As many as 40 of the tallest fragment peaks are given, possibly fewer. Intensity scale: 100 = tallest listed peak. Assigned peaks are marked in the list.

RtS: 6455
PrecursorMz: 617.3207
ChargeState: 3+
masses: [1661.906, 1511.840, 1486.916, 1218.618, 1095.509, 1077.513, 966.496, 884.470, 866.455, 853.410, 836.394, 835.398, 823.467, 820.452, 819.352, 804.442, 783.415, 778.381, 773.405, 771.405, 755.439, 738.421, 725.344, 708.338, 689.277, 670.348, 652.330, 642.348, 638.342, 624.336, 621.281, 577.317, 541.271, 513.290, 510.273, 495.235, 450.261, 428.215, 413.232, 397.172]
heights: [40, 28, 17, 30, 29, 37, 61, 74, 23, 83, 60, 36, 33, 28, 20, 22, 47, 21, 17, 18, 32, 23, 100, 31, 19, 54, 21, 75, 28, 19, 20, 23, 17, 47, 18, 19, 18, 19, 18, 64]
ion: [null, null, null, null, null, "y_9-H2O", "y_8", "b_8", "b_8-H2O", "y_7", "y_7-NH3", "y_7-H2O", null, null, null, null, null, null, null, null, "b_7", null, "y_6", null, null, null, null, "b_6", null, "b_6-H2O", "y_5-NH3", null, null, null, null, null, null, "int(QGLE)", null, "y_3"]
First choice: TLQGLEIELQSQLSM(diox)K (confidence 20%); else TIQGLEIELQSQLSM(diox)K (confidence 20%)
Leucine and isoleucine cannot be told apart here.
Precursor neutral mass: 1848.940 Da

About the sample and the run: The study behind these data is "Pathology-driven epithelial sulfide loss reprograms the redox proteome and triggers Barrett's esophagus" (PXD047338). Sample: Homo sapiens. Sample conditions: material: esophageal biopsy. Protease for the digest: trypsin. Data acquired on timsTOF Pro 2.